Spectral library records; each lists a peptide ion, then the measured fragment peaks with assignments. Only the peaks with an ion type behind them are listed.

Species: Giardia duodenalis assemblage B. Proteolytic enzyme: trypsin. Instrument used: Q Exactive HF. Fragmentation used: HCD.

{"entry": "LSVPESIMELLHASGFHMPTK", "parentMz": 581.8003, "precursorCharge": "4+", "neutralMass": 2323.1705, "peak_list": {"171.1127": [4, "PT-CO internal"], "173.1284": [48, "a(2)"], "183.1129": [28, "b(2)-H2O"], "187.1079": [5, "SV internal"], "199.1076": [92, "PT internal"], "201.1232": [60, "b(2)"], "209.1030": [5, "HA internal"], "217.0825": [6, "ES internal"], "227.1024": [71, "PE internal"], "230.1497": [4, "y(2)-H2O"], "248.1608": [12, "y(2)"], "251.1494": [6, "LH internal"], "261.0903": [13, "ME internal"], "282.1805": [49, "b(3)-H2O"], "296.1234": [13, "PES-H2O internal"], "314.1325": [30, "PES internal"], "327.2026": [10, "y(3)-H2O"], "345.2130": [100, "y(3)"], "374.1750": [14, "IME internal"], "409.2073": [11, "y(7)^2"], "427.2181": [8, "PESI internal"], "461.2045": [9, "ESIM internal"], "476.2551": [25, "y(4)"], "487.2576": [4, "IMEL internal"], "507.0046": [4, "y(18)^4"], "547.7658": [5, "y(10)-H2O^2"], "556.7710": [19, "y(10)^2"], "595.3036": [4, "b(6)-H2O"], "613.3112": [11, "b(6)"], "669.8563": [7, "y(12)^2"], "675.6672": [13, "y(18)^3"], "687.2999": [11, "PESIME internal"], "734.3805": [7, "y(13)^2"], "799.8990": [23, "y(14)^2"], "800.3889": [24, "y(7)-NH3"], "817.3969": [7, "y(7)"], "856.4346": [4, "b(16)^2"], "899.9567": [29, "y(16)^2"], "904.4342": [30, "y(8)"], "955.4703": [6, "y(17)-H2O^2"], "964.4782": [18, "y(17)^2"], "975.4662": [40, "y(9)"], "1112.5304": [33, "y(10)"], "1225.6064": [11, "y(11)"]}}
Estimated probability: 99%

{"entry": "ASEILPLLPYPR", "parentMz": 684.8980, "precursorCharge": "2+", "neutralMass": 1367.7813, "peak_list": {"102.0556": [6, "imm(E)"], "131.0819": [1, "a(2)"], "136.0756": [3, "imm(Y)"], "141.0659": [7, "b(2)-H2O"], "159.0767": [7, "b(2)"], "175.1190": [2, "y(1)"], "183.1488": [3, "LP-CO internal"], "199.0714": [3, "SE-H2O internal"], "199.1802": [3, "IL-CO internal"], "211.1444": [6, "LP internal"], "215.1389": [4, "EI-CO internal"], "217.0820": [4, "SE internal"], "225.1226": [1, "EI-H2O internal"], "227.1747": [3, "IL internal"], "243.1343": [6, "EI internal"], "255.1455": [4, "y(2)-NH3"], "270.1081": [23, "b(3)-H2O"], "272.1694": [3, "y(2)"], "288.1190": [27, "b(3)"], "312.1558": [3, "SEI-H2O internal"], "324.2276": [3, "ILP internal"], "330.1651": [6, "SEI internal"], "373.2079": [9, "a(4)"], "383.1924": [6, "b(4)-H2O"], "401.2030": [21, "b(4)"], "428.2561": [2, "y(7)^2"], "443.2504": [2, "SEIL internal"], "486.2917": [4, "a(5)"], "496.2763": [3, "b(5)-H2O"], "514.2859": [2, "b(5)"], "515.2601": [3, "y(4)-NH3"], "532.2871": [17, "y(4)"], "645.3691": [5, "y(5)"], "758.4627": [3, "y(6)"], "838.4777": [1, "y(7)-NH3"], "855.5086": [100, "y(7)"], "968.5911": [17, "y(8)"], "1081.6808": [4, "y(9)"]}}
Estimated probability: 99%

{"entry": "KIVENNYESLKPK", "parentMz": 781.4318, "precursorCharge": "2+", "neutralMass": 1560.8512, "peak_list": {"129.1024": [100, "y(1)-H2O"], "130.0868": [5, "y(1)-NH3"], "136.0759": [5, "imm(Y)"], "147.1126": [15, "y(1)"], "201.1230": [3, "SL internal"], "214.1913": [3, "a(2)"], "225.1586": [3, "b(2)-NH3"], "226.1550": [17, "y(2)-H2O"], "229.1183": [3, "VE internal"], "242.1853": [9, "b(2)"], "244.1656": [77, "y(2)"], "313.2596": [3, "a(3)"], "323.2468": [2, "b(3)-H2O"], "341.2552": [5, "b(3)"], "372.2649": [9, "y(3)"], "470.2988": [4, "b(4)"], "567.3102": [3, "b(5)-NH3"], "572.3798": [6, "y(5)"], "584.3317": [3, "b(5)"], "651.3492": [2, "b(11)-NH3^2"], "660.8417": [8, "y(11)^2"], "708.3771": [4, "b(12)^2"], "717.3935": [3, "y(12)^2"], "772.9159": [9, "precursor-NH3^2"], "864.4782": [4, "y(7)"], "978.5374": [3, "y(8)"], "990.4871": [6, "b(8)"], "1059.5164": [4, "b(9)-H2O"], "1075.5376": [2, "y(9)-NH3"], "1077.5255": [6, "b(9)"], "1092.5790": [9, "y(9)"], "1162.6139": [3, "a(10)"], "1172.5868": [6, "b(10)-H2O"], "1173.5758": [4, "b(10)-NH3"], "1190.6091": [19, "b(10)"], "1221.6058": [11, "y(10)"], "1318.6923": [19, "b(11)"], "1320.6776": [19, "y(11)"], "1433.7631": [4, "y(12)"]}}
Estimated probability: 99%

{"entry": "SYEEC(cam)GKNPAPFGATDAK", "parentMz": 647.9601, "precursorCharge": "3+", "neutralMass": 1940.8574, "peak_list": {"136.0758": [16, "imm(Y)"], "141.1022": [6, "PA-CO internal"], "147.1129": [18, "y(1)"], "169.0973": [5, "PA internal"], "184.1068": [4, "NP-CO internal"], "186.1240": [8, "GK internal"], "200.1391": [5, "y(2)-H2O"], "201.1232": [15, "y(2)-NH3"], "212.1034": [8, "NP internal"], "218.1507": [21, "y(2)"], "223.1076": [41, "a(2)"], "230.1136": [6, "GAT internal"], "244.1292": [14, "y(5)-H2O^2"], "251.1023": [20, "b(2)"], "283.1402": [10, "NPA internal"], "302.1503": [4, "PFG internal"], "315.1655": [8, "y(3)-H2O"], "333.1768": [9, "y(3)"], "373.1861": [7, "APFG internal"], "380.1484": [5, "b(3)"], "403.7057": [17, "y(8)^2"], "434.2206": [7, "y(4)"], "484.6882": [5, "b(8)^2"], "487.2532": [4, "y(5)-H2O"], "533.2176": [7, "b(9)^2"], "562.2820": [18, "y(6)"], "589.2605": [18, "PFGATD internal"], "709.3552": [16, "y(7)"], "788.3879": [9, "y(8)-H2O"], "806.4050": [100, "y(8)"], "854.3376": [10, "b(7)"], "950.3707": [9, "b(8)-H2O"], "951.3608": [6, "b(8)-NH3"], "968.3766": [33, "b(8)"], "1136.4686": [4, "b(10)"]}}
Estimated probability: 99%